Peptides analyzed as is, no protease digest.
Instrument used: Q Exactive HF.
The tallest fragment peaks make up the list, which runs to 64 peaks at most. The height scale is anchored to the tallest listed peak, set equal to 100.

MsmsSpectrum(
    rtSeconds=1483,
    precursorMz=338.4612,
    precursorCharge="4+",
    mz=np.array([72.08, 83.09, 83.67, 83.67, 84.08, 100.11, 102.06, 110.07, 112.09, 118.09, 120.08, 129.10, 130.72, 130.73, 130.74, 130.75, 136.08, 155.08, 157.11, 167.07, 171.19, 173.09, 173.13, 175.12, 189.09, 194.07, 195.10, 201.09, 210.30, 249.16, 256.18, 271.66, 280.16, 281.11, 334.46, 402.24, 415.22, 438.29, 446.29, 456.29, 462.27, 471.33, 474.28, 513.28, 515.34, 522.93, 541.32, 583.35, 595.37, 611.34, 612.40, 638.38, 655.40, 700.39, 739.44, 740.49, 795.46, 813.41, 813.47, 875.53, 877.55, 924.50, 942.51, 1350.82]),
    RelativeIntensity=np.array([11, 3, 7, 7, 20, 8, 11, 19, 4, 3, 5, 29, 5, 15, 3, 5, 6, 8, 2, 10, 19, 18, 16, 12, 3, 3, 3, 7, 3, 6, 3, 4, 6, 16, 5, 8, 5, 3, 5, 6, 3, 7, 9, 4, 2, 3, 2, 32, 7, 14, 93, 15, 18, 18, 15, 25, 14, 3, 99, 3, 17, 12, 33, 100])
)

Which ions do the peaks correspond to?
175.12 -> y1, 515.34 -> y4, 612.40 -> y5, 740.49 -> y6, 877.55 -> y7, 256.18 -> b2, 474.28 -> b4, 611.34 -> b5, 739.44 -> b6, 157.11 -> y1-18, 595.37 -> y5-17, 446.29 -> a4, 583.35 -> a5, 1350.82 -> precursor, 438.29 -> internal-PAIR, 72.08 -> Imm-V, 84.08 -> Imm-K-17, 110.07 -> Imm-H, 112.09 -> Imm-R-17, 120.08 -> Imm-F

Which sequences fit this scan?
1. VRFAHKPAIRR 0.99

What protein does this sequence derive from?
Zinc finger and BTB domain-containing protein 12 (ZBTB12, Q9Y330), residues 422 to 432.

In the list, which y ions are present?
y1, y4, y5, y6 and y7.

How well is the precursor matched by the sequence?
The calculated value is m/z 338.4612, and the resulting error is 0.0 ppm.